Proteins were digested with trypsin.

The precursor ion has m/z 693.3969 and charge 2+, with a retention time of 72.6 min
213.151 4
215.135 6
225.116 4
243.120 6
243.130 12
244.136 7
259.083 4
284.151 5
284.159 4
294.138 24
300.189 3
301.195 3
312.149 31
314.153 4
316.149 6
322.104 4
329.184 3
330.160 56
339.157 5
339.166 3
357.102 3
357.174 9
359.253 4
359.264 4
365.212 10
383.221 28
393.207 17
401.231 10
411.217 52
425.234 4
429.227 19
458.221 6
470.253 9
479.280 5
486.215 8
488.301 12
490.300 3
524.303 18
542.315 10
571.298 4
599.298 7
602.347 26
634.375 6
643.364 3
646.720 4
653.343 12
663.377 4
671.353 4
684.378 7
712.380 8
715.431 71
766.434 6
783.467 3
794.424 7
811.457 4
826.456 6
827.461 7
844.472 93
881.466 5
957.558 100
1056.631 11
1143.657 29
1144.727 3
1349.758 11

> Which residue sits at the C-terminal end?
Lysine, i.e. K.

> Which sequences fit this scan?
{"ELSVLELNELVK": "near certain, 99%"}

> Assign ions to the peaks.
  215.14 a2
  243.13 b2
  300.19 LSV internal
  312.15 b3-H2O
  330.16 b3
  339.17 ELN-H2O internal
  357.17 ELN internal
  359.26 y3
  411.22 b4-H2O
  429.23 b4
  479.28 y8^2+
  486.22 ELNE internal
  488.30 y4
  524.30 b5-H2O
  542.32 b5
  602.35 y5
  643.36 a6
  653.34 b6-H2O
  671.35 b6
  684.38 p-H2O^2+
  715.43 y6
  766.43 b7-H2O
  826.46 y7-H2O
  827.46 y7-NH3
  844.47 y7
  881.47 b8-NH3
  957.56 y8
  1056.63 y9
  1143.66 y10